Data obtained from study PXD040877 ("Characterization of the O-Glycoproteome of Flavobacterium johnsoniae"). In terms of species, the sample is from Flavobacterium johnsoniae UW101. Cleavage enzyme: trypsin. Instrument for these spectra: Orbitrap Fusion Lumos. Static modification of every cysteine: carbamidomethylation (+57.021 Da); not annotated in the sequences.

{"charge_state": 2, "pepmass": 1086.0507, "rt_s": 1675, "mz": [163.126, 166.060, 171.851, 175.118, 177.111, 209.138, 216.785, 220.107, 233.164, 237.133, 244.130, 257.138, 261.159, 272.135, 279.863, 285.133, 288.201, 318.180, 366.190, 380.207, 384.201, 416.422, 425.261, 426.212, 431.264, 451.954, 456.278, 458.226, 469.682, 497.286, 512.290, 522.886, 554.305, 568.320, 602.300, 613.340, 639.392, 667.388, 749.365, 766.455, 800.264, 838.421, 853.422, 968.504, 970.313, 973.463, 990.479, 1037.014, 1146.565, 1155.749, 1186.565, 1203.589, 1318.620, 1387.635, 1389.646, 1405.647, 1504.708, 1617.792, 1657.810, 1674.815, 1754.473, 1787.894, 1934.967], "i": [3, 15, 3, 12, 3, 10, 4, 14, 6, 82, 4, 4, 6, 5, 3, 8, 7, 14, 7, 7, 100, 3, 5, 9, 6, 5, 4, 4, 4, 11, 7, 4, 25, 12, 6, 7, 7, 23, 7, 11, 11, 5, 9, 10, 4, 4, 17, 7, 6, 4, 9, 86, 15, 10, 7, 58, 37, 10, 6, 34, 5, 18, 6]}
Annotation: y1 175.118 | y2 288.201 | y3 425.261 | y4 512.290 | y5 613.340 | y7 853.422 | y8 990.479 | y10 1146.565 | y11 1203.589 | y11^2+ 602.300 | y12 1318.620 | y13 1405.647 | y14 1504.708 | y15 1617.792 | y16 1674.815 | y17 1787.894 | y18 1934.967 | b2 237.133 | b3 384.201 | b4 497.286 | b5 554.305 | b6 667.388 | b7 766.455 | b9 968.504 | y6-NH3 749.365 | y8-NH3 973.463 | y11-NH3 1186.565 | y13-H2O 1387.635 | y16-NH3 1657.810 | b3-H2O 366.190 | a2 209.138 | a6 639.392 | internal FL-CO 233.164 | internal HF-CO 257.138 | internal FL 261.159 | internal HF 285.133 | internal FLG 318.180 | internal FLGL 431.264
Sequence: VHFLGLVSDGGVHSH(ox)TSHLR (confidence 70%); or something else (confidence 30%)